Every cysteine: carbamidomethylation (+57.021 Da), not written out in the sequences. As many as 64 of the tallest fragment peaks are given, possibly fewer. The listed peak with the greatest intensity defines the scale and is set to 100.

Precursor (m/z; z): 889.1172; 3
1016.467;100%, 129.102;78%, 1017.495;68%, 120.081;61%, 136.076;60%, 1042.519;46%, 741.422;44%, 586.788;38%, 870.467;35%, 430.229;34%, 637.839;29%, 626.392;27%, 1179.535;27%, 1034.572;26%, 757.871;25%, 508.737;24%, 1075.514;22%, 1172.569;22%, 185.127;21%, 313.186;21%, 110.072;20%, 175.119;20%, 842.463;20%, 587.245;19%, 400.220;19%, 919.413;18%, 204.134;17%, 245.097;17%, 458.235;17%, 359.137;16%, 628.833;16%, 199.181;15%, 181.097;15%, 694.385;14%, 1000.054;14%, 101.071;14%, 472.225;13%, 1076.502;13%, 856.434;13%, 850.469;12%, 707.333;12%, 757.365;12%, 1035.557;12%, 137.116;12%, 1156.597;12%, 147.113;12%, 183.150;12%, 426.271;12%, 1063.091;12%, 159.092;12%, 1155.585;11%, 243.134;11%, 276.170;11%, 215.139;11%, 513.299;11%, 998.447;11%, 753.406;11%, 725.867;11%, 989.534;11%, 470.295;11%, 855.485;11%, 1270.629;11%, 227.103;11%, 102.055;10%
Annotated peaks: y1+ at 147.113 | y2+ at 204.134 | y4+ at 430.229 | y6+ at 707.333 | y8+ at 919.413 | y9+ at 1016.467 | y9++ at 508.737 | y10+ at 1179.535 | b6+ at 626.392 | b7+ at 741.422 | b8+ at 870.467 | b11++ at 637.839 | b12++ at 694.385 | y1-H2O+ at 129.102 | y9-H2O+ at 998.447 | b11-H2O++ at 628.833 | internal-KELV at 470.295 | internal-PPDYN at 587.245 | imm. E at 102.055 | imm. F at 120.081 | imm. Y at 136.076
First choice: RLGSLVDEFKELVYPPDYNPEGK [highly likely]
PTMs: none; Precursor mass error: -5.2 ppm; Intensity explained: 47%; Precursor neutral mass: 2664.330 Da

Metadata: This sample is of Homo sapiens origin. Conditions of this sample: strain: HEK293T; material: nuclear extract pull-down; extract: mononucleosome pull-down, in-gel digest; bait: H2AK119ub1 mononucleosome and unmodified H2A mononucleosome mixed. Protease: trypsin. These are HCD spectra acquired on Q Exactive.